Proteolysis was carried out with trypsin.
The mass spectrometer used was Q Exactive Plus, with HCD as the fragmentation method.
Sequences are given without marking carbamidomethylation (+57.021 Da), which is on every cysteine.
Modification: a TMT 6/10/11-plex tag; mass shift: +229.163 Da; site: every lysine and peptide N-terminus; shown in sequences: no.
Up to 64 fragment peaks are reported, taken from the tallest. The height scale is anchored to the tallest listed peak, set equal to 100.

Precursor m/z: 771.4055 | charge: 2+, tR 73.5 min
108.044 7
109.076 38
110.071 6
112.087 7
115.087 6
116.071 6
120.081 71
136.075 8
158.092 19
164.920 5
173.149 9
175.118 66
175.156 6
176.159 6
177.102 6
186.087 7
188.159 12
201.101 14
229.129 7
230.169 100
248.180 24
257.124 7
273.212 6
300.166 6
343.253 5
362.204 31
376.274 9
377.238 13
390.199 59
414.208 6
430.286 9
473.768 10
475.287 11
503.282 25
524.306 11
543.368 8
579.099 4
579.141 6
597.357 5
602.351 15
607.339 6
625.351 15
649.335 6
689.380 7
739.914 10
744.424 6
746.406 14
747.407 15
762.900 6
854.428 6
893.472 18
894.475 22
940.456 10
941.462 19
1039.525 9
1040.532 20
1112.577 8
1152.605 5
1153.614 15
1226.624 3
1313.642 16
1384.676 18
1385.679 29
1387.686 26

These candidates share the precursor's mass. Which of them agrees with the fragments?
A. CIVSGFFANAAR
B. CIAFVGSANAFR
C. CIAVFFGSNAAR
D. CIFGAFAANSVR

Option A, CIVSGFFANAAR.

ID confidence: near certain, 99%
Labelled peaks:
* 230.169 = intact tag
* 120.081 = F immonium
* 175.118 = y1
* 390.199 = b1
* 362.204 = a1
* 503.282 = b2
* 1040.532 = b7
* 158.092 = y1-NH3
* 893.472 = b6
* 602.351 = b3
* 746.406 = b5
* 475.287 = a2
* 940.456 = y9
* 1039.525 = y10
* 112.087 = R-NH3 immonium
* 257.124 = int ANA
* 186.087 = int AN
* 689.380 = b4
* 229.129 = y2-NH3
* 762.900 = precursor-NH3^2
* 414.208 = y4-NH3
* 300.166 = y3-NH3
* 649.335 = y6
* 1152.605 = y11